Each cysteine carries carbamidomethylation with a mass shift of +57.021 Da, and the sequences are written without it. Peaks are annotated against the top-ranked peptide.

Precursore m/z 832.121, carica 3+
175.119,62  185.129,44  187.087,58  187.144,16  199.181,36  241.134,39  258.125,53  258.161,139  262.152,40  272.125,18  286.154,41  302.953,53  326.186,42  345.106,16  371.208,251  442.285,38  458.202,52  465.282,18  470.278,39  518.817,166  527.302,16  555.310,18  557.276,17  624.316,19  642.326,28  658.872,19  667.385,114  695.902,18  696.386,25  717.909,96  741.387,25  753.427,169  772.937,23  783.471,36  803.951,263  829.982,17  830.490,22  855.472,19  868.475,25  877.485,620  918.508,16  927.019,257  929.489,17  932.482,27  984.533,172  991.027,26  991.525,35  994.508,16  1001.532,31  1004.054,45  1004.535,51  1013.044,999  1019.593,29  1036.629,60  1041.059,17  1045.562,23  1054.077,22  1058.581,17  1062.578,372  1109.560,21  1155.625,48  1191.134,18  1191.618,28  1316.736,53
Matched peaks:
mz,ion
175.12,y1
783.47,y7
1036.63,y9
518.82,y9(2+)
667.39,y12(2+)
717.91,y13(2+)
753.43,y14(2+)
803.95,y15(2+)
877.49,y16(2+)
927.02,y17(2+)
984.53,y18(2+)
1013.04,y19(2+)
1062.58,y20(2+)
1155.63,y21(2+)
1191.13,y22(2+)
185.13,b2
371.21,b3
470.28,b4
527.30,b5
642.33,b6
1019.59,y9-17
1316.74,y12-17
658.87,y12-17(2+)
868.48,y16-18(2+)
918.51,y17-17(2+)
1004.54,y19-17(2+)
624.32,b6-18
442.29,a4
258.13,internal AW
258.16,internal WV-28
272.13,internal VGD
286.15,internal WV
458.20,internal WVGD
Putative peptide: LAWVGDVFTATPAEPRPLTSPLR (high)
Mods: none; Elemental formula: C115H180N30O32; Calculated mass: 2493.3380 Da; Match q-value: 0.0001; Protein's organism: Homo sapiens; Stretches of unproven order: P12-E14, P15-R16, P17-L22
Apparently also in the isolation window: IITHPNFNGNTLDNDIM(ox)LIKLSSPATLNSR, charge 4, m/z 832.19; its peaks: y2 262.15, b4 465.28, y9 932.48, b9 994.51, y10 1045.56

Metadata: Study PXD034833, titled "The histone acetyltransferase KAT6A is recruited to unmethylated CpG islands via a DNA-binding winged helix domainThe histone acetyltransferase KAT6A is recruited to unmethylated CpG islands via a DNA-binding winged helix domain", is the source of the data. Sample species: Homo sapiens. Conditions of this sample: strain: HEK293; material: cells; extract: FLAG immunoprecipitation. Protease: trypsin. Data were collected with HCD fragmentation on Q Exactive HF.